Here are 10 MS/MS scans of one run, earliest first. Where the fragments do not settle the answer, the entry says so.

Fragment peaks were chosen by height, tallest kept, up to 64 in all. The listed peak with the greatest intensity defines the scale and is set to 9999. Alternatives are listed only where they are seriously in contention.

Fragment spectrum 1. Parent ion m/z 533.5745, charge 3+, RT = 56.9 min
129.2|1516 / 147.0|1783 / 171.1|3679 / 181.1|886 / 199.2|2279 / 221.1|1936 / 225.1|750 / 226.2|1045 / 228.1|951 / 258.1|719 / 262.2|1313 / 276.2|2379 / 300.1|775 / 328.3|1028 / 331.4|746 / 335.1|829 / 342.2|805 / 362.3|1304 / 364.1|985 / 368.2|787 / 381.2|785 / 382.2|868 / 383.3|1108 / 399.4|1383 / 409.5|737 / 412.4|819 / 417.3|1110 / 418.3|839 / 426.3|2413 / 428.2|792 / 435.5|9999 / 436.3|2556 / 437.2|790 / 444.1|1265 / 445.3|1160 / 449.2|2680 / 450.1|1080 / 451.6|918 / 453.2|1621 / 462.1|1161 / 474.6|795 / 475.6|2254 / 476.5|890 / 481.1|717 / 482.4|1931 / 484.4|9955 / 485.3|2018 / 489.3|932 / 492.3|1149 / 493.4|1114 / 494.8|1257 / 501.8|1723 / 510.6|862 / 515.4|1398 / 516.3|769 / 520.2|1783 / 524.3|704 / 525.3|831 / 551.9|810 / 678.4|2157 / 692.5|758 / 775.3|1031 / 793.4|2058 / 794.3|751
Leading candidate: VVEAT(ph)PEDGTASSQK
Chance of being right: 0.99
Monoisotopic mass: 1597.6873 Da | Mass error: +9.0 ppm | Matched intensity: 25% | Neutral mass: 1597.702 Da | Stretches of unproven order: E3-E7, G9-T10, S13-Q14
Fragment assignments: 129.2 y1-H2O; 147.0 y1; 171.1 a2; 181.1 b2-H2O; 199.2 b2; 225.1 y4^2; 258.1 y2-NH3; 362.3 y3; 381.2 b4-H2O; 412.4 b8-H3PO4^2; 449.2 y4; 450.1 y4 isotope; 520.2 y5; 678.4 y7; 793.4 y8; 794.3 y8 isotope

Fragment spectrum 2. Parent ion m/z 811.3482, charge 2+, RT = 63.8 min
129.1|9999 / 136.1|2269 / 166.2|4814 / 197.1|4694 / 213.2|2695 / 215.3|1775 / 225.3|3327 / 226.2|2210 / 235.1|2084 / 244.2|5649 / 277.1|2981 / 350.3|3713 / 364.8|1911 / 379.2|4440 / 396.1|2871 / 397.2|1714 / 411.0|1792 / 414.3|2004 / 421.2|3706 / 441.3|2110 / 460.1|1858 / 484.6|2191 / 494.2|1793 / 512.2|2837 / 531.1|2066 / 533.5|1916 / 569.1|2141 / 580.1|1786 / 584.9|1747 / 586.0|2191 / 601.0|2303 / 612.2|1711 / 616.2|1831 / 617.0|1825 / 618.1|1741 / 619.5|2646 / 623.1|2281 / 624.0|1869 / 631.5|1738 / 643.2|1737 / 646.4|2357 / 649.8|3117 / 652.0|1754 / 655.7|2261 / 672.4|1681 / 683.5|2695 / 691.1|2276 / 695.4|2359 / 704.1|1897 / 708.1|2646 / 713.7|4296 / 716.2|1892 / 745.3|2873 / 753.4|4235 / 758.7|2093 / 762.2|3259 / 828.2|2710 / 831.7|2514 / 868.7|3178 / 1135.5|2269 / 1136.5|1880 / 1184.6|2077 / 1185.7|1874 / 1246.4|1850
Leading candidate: KIEGGS(ph)TDIEST(ph)PK
Chance of being right: 0.50
Runners-up: KIEGGST(ph)DIEST(ph)PK, 0.35; KIEGGS(ph)TDIES(ph)TPK, 0.10; KIEGGST(ph)DIES(ph)TPK, 0.05
These differ only in where the modification sits.
Neutral mass: 1620.682 Da
Fragment assignments under the best match: 129.1 y1-H2O; 225.3 b2-NH3; 244.2 y2; 414.3 y4-H3PO4; 494.2 y4-H2O; 512.2 y4; 691.1 y12^2; 753.4 b7; 762.2 parent-H3PO4^2

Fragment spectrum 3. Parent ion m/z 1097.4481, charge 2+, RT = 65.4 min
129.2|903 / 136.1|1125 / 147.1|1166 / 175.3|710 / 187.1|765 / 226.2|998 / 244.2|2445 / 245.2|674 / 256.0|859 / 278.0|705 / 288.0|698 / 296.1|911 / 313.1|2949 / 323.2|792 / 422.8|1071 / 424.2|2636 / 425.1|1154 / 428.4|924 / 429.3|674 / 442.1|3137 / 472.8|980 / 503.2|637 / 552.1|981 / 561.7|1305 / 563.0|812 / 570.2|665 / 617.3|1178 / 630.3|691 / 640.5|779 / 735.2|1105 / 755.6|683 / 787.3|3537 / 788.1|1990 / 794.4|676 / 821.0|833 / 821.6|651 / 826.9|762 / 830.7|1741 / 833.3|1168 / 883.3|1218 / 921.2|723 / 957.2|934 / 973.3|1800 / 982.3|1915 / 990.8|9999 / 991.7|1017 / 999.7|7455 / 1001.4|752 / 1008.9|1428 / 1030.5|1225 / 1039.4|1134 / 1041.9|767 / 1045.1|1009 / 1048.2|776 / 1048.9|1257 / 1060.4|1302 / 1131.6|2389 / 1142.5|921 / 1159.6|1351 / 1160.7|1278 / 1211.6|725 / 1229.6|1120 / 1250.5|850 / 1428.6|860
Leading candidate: RANSNEDGESVSS(ph)IQES(ph)PK
Chance of being right: 0.55
Runners-up: RANSNEDGESVS(ph)SIQES(ph)PK, 0.45
These differ only in where the modification sits.
Neutral mass: 2192.882 Da
Fragment assignments under the best match: 129.2 a1; 147.1 y1; 226.2 y2-H2O; 244.2 y2; 313.1 y3-H3PO4; 442.1 y4-H3PO4; 570.2 y5-H3PO4; 787.3 b7; 788.1 b7 isotope; 883.3 y15^2; 973.3 b9; 1060.4 b10; 1142.5 b11-NH3; 1159.6 b11; 1229.6 b12-NH3; 1428.6 b14-H3PO4

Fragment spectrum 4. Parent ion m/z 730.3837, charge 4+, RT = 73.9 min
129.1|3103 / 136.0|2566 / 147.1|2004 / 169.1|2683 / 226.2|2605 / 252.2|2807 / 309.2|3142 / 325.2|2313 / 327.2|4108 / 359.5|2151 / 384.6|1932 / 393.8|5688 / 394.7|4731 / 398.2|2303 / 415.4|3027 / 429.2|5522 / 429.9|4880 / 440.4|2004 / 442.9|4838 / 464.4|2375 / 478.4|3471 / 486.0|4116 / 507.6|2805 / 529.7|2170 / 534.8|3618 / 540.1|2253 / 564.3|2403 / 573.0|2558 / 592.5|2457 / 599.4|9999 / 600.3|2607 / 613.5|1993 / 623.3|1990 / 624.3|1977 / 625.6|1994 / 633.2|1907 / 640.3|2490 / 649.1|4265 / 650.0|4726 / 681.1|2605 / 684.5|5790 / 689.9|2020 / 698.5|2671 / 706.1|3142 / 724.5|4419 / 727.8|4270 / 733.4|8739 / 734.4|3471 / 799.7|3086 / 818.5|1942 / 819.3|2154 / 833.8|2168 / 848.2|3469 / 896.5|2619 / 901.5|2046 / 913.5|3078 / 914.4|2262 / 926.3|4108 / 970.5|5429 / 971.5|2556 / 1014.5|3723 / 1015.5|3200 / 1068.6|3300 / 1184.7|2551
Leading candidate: S(ph)PRQPTHAIPTQAPATGITNAEPQVKK
Chance of being right: 0.90
Runners-up: SPRQPT(ph)HAIPTQAPATGITNAEPQVKK, 0.05
These differ only in where the modification sits.
Monoisotopic mass: 2917.4811 Da | Mass error: +8.4 ppm | Matched intensity: 55% | Neutral mass: 2917.506 Da | Stretches of unproven order: S1-R3, Q4-H7, P10-A13, P14-T16, A21-E22, P23-K26
Fragment assignments under the best match: 129.1 y1-H2O; 147.1 y1; 226.2 b4-H3PO4^2; 325.2 b6-H3PO4^2; 393.8 b7-H3PO4^2; 429.2 b8-H3PO4^2; 442.9 b7^2; 478.4 b8^2; 486.0 b9-H3PO4^2; 534.8 b9^2 or b10-H3PO4^2; 564.3 y10^2; 599.4 y5; 600.3 y5 isotope; 649.1 b12-H3PO4^2; 684.5 b13-H3PO4^2; 706.1 parent-H3PO4^4; 727.8 y14^2; 733.4 b13^2; 799.7 y7; 819.3 b16-H3PO4^2; 833.8 y24^3; 896.5 b17^2 or y8-NH3; 913.5 y8; 914.4 y8 isotope; 926.3 y18^2; 970.5 b9-H3PO4; 971.5 b9-H3PO4 isotope; 1014.5 y9; 1068.6 b9; 1184.7 y11

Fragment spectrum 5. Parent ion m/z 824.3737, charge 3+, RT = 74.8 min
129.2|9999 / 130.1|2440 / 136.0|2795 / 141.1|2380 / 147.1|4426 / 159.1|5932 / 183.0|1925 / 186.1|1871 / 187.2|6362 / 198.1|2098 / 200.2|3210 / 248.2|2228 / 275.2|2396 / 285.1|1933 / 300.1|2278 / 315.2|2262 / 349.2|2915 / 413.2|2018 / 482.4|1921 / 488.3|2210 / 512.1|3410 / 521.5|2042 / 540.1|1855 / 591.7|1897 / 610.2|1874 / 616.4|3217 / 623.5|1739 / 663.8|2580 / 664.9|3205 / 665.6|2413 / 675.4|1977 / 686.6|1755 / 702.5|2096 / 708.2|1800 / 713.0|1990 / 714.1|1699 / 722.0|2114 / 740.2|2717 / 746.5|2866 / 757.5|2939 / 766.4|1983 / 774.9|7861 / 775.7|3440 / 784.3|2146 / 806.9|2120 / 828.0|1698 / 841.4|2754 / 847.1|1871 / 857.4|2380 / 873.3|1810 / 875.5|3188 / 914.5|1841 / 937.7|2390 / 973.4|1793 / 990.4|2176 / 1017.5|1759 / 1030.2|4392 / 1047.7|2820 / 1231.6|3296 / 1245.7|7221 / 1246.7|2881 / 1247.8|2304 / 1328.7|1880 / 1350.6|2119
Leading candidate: DAQGEESTINT(ph)PTGDESGEVVKK
Chance of being right: 0.95
Monoisotopic mass: 2470.0748 Da | Mass error: +9.9 ppm | Matched intensity: 42% | Neutral mass: 2470.099 Da | Stretches of unproven order: D1-A2, G4-T11, P12-T13, S17-V21
Fragment assignments: 129.2 y1-H2O; 147.1 y1; 159.1 a2; 187.2 b2; 275.2 y2; 315.2 b3; 623.5 y12^2; 663.8 b13-H3PO4^2; 664.9 y13-H3PO4^2; 713.0 b13^2; 722.0 y14-H3PO4^2; 746.5 y7; 875.5 y8; 914.5 b9-NH3; 990.4 y9; 1017.5 a10; 1030.2 y20-H3PO4^2; 1047.7 y10; 1245.7 y12; 1246.7 y12 isotope; 1328.7 y13-H3PO4

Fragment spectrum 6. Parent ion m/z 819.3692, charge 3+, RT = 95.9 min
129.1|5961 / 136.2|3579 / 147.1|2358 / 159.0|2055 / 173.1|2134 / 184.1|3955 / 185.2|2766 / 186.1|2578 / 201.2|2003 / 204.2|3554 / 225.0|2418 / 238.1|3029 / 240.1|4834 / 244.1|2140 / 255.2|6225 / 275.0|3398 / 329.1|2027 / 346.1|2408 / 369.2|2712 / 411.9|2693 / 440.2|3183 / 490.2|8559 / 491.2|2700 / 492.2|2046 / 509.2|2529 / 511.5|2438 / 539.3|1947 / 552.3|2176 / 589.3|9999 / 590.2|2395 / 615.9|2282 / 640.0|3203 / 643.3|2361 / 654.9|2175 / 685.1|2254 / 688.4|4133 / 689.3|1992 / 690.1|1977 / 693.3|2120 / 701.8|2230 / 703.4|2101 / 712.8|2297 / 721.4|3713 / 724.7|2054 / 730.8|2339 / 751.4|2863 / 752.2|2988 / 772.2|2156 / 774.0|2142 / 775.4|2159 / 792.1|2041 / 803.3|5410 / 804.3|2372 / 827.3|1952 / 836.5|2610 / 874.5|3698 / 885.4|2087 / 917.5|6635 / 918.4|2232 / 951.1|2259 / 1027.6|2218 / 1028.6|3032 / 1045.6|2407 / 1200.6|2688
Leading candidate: S(ph)NANASWKDDELQNDVVGSAAGK
Chance of being right: 0.90
Runners-up: SNANAS(ph)WKDDELQNDVVGSAAGK, 0.10
These differ only in where the modification sits.
Monoisotopic mass: 2455.0653 Da | Mass error: +8.3 ppm | Matched intensity: 49% | Neutral mass: 2455.086 Da | Stretches of unproven order: S1-D9, D10-L12, G18-S19
Fragment assignments under the best match: 129.1 y1-H2O; 147.1 y1; 159.0 Imm-W; 184.1 b2-H3PO4; 204.2 y2; 255.2 b3-H3PO4; 275.0 y3; 329.1 y4-NH3; 346.1 y4; 369.2 b4-H3PO4; 440.2 b5-H3PO4; 490.2 y6; 491.2 y6 isotope; 589.3 y7; 590.2 y7 isotope; 688.4 y8; 689.3 y8 isotope; 701.8 y14^2; 721.4 b13-H3PO4^2; 803.3 y9; 804.3 y9 isotope; 827.3 b14^2; 917.5 y10; 918.4 y10 isotope; 1045.6 y11

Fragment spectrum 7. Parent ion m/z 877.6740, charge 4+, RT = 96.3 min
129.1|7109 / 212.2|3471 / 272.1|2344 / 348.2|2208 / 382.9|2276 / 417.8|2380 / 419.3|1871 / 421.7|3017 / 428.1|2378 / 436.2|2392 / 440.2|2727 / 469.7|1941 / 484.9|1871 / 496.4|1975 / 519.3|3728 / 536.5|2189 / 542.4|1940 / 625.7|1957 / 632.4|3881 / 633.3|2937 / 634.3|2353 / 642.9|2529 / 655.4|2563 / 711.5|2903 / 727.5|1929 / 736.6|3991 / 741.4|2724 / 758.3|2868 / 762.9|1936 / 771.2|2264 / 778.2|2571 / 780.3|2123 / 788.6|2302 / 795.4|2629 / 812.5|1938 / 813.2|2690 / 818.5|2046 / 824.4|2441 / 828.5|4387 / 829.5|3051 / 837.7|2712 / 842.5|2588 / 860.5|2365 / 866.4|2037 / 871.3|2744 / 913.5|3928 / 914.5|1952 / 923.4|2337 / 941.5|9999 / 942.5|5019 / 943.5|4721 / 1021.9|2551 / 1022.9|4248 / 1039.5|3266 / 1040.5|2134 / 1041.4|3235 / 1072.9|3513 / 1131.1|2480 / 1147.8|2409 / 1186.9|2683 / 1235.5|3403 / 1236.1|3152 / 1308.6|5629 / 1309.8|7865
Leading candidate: ASS(ph)ASRTNLAPNNTSTSSLMKPESSLYLGNSNK
Chance of being right: 0.30
Runners-up: AS(ph)SASRTNLAPNNTSTSSLMKPESSLYLGNSNK, 0.30; ASSAS(ph)RTNLAPNNTSTSSLMKPESSLYLGNSNK, 0.30; ASSASRT(ph)NLAPNNTSTSSLMKPESSLYLGNSNK, 0.05
These differ only in where the modification sits.
Neutral mass: 3506.667 Da
Fragment assignments under the best match: 129.1 y1-H2O; 348.2 y3; 428.1 b8^2; 484.9 b9^2; 519.3 y5; 542.4 b6-H3PO4; 632.4 y6; 741.4 b7; 795.4 y7; 871.3 b17^2; 923.4 y26^3; 941.5 b10-H3PO4; 942.5 b10-H3PO4 isotope; 1021.9 y19^2 or b30-H3PO4^3; 1039.5 b10; 1040.5 b10 isotope; 1072.9 y20^2; 1186.9 y22^2; 1235.5 y23^2; 1308.6 y12

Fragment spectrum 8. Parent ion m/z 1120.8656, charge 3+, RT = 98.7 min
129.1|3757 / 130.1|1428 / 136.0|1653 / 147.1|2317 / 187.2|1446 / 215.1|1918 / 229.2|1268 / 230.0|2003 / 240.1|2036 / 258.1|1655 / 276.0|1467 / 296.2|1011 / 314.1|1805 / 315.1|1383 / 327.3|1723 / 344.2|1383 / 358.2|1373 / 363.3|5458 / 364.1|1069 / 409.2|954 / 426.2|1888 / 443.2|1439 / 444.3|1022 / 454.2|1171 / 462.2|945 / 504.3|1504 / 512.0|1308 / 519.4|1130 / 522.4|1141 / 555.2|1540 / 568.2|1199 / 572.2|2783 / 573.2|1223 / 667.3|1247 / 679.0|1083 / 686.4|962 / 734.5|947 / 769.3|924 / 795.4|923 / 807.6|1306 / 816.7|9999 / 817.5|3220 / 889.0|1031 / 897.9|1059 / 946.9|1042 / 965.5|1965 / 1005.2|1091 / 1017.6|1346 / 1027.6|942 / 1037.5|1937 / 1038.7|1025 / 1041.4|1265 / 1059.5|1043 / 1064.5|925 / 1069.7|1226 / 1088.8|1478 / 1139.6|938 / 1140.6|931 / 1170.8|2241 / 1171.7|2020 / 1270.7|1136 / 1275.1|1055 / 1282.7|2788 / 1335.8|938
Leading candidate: VDVEEKS(ph)QEVEYVDPTVNRVPNYEVSEK
Chance of being right: 0.90
Runners-up: VDVEEKSQEVEY(ph)VDPTVNRVPNYEVSEK, 0.05
These differ only in where the modification sits.
Monoisotopic mass: 3359.5446 Da | Mass error: +9.0 ppm | Matched intensity: 44% | Neutral mass: 3359.575 Da | Stretches of unproven order: V1-D2, K6-V10, E11-D14, P15-R19, P21-E24
Fragment assignments under the best match: 129.1 y1-H2O; 136.0 Imm-Y; 147.1 y1; 187.2 a2; 215.1 b2; 258.1 y2-H2O; 276.0 y2; 296.2 b3-H2O or y5^2; 314.1 b3; 363.3 y3; 364.1 y3 isotope; 443.2 b4; 462.2 y4; 572.2 b5; 573.2 b5 isotope; 769.3 b7-H3PO4; 816.7 y14^2; 965.5 y8; 1005.2 y17^2 or b17-H2O^2; 1064.5 y9; 1069.7 y18^2

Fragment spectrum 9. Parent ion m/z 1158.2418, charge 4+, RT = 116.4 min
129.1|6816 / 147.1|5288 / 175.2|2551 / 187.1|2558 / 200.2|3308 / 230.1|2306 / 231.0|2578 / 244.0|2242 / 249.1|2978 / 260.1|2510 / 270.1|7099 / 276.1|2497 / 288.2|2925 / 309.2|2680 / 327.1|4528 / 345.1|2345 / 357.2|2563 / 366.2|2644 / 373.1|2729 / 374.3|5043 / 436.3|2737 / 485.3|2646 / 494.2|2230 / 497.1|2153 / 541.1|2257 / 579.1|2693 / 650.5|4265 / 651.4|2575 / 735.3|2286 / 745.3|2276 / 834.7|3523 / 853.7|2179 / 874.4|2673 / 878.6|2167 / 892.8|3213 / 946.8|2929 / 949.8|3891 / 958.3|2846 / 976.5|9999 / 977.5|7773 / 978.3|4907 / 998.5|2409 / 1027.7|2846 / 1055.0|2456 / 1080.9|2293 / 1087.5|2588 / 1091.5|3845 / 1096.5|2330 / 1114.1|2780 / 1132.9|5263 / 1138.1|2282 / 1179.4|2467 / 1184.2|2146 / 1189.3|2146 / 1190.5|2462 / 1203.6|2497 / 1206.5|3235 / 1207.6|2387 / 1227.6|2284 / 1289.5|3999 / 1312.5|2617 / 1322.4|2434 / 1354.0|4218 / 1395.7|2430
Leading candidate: SSIM(ox)TS(ph)NDDFKPTYEDEESRS(ph)LSSQNIDADDPTQFENLK
Chance of being right: 0.10
Runners-up: SSIM(ox)TS(ph)NDDFKPTYEDEES(ph)RSLSSQNIDADDPTQFENLK, 0.05; SSIM(ox)TS(ph)NDDFKPT(ph)YEDEESRSLSSQNIDADDPTQFENLK, 0.05; SSIM(ox)TS(ph)NDDFKPTYEDEESRSLS(ph)SQNIDADDPTQFENLK, 0.05
These differ only in where the modification sits.
Neutral mass: 4628.938 Da
Fragment assignments under the best match: 129.1 y1-H2O; 147.1 y1; 175.2 b2; 260.1 y2 or a3; 270.1 b3-H2O; 288.2 b3; 357.2 y3-NH3; 374.3 y3; 485.3 y4-H2O; 650.5 y5; 874.4 y15^2; 976.5 y8; 977.5 y8 isotope; 1091.5 y9; 1179.4 y20^2; 1206.5 y10; 1207.6 y10 isotope; 1289.5 b21-H2O^2; 1322.4 b11

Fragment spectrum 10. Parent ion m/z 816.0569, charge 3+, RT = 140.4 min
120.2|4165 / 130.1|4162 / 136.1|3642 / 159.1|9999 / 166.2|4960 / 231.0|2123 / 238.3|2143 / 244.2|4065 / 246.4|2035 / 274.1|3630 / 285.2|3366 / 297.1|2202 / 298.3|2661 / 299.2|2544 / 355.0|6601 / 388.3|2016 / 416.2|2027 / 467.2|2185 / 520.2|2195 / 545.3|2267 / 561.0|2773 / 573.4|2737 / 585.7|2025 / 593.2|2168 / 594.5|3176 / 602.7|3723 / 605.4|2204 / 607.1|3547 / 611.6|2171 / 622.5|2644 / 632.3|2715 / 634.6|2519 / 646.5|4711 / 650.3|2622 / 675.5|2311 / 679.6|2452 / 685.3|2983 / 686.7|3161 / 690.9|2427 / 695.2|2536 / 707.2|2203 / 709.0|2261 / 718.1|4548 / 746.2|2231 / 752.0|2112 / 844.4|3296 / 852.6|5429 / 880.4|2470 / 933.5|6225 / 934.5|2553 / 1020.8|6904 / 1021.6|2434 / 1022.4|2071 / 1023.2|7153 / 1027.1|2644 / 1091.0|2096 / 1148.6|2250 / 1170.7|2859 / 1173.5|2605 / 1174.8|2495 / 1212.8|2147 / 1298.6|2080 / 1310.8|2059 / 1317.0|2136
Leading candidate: TSPS(ph)PAQLYSWQSPTLSFSGPK
Chance of being right: 0.50
Runners-up: TS(ph)PSPAQLYSWQSPTLSFSGPK, 0.30
These differ only in where the modification sits.
Neutral mass: 2445.149 Da
Fragment assignments under the best match: 120.2 Imm-F; 136.1 Imm-Y; 159.1 Imm-W; 244.2 y2; 388.3 y4; 467.2 y9^2; 593.2 a6; 605.4 y6-NH3; 622.5 y6; 844.4 b8-H2O; 933.5 y9; 934.5 y9 isotope; 1020.8 y10 or b18-H2O^2; 1148.6 y11; 1173.5 y21^2; 1298.6 b11

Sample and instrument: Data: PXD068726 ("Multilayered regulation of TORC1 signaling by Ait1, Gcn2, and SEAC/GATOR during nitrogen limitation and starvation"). The specimen is from Saccharomyces cerevisiae. The study examines how the TORC1 regulators Ait1, Gcn2 and SEAC/GATOR tune TORC1 signalling in budding yeast as cells shift from glutamine to proline medium and then to complete nitrogen starvation. Phosphoproteomics, with total protein measured from the enrichment flow-through, is compared across mutant strains and nitrogen conditions. Proteins reduced/alkylated (TCEP, iodoacetamide), digested with LysC then trypsin, C18 desalted, phosphopeptides enriched with Ti(IV)-IMAC (flow-through kept for total protein); label-free LC-MS/MS on Orbitrap Fusion Lumos. The protease used was trypsin. The spectra were recorded on Orbitrap Fusion Lumos. Fragment masses are of low resolution, good to about 0.5 m/z.